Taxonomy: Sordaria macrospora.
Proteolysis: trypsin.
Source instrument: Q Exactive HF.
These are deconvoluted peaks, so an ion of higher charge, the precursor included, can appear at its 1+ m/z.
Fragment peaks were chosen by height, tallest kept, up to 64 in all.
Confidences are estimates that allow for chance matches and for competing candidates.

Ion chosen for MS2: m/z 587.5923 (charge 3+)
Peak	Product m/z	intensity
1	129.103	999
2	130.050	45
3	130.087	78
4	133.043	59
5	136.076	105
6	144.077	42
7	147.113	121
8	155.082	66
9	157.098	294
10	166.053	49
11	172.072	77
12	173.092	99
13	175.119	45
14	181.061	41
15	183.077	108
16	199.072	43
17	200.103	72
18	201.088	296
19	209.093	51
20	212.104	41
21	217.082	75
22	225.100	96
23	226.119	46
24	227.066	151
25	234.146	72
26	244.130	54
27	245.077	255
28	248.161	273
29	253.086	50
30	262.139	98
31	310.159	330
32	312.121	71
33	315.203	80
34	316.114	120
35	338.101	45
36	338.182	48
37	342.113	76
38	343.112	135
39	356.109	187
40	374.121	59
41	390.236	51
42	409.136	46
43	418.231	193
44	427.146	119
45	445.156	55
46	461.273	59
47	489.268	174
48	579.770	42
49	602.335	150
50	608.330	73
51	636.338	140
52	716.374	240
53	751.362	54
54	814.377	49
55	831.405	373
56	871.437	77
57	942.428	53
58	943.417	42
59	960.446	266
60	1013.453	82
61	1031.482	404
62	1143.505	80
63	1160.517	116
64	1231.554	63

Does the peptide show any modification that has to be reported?
Yes. Modification list: biotinylation on K12.

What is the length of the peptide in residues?
It has 14 residues.

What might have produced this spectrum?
{"GVEDEAEAEDNK[Biotin]TK": "90%"}

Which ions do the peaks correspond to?
129.103,a2
130.087,y1-NH3
147.113,y1
157.098,b2
173.092,int EA-CO
183.077,int EA-H2O
201.088,int EA
217.082,int ED-CO
227.066,int ED-H2O
245.077,int ED
248.161,y2
316.114,int DEA
356.109,int EDE-H2O
374.121,int EDE
445.156,int EDEA
602.335,y3
716.374,y4
814.377,y5-NH3
831.405,y5
942.428,y6-H2O
943.417,y6-NH3
960.446,y6
1031.482,y7
1143.505,y8-NH3
1160.517,y8
1231.554,y9

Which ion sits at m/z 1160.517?
Ion: y8. m/z: 1160.517. Corresponds to the last 8 residues (EAEDNKTK), charge 1+.

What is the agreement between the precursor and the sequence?
With a calculated m/z of 587.5930, the error comes to -1.1 ppm.

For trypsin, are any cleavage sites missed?
No missed cleavages.

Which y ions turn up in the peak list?
y1, y2, y3, y4, y5, y6, y7, y8 and y9.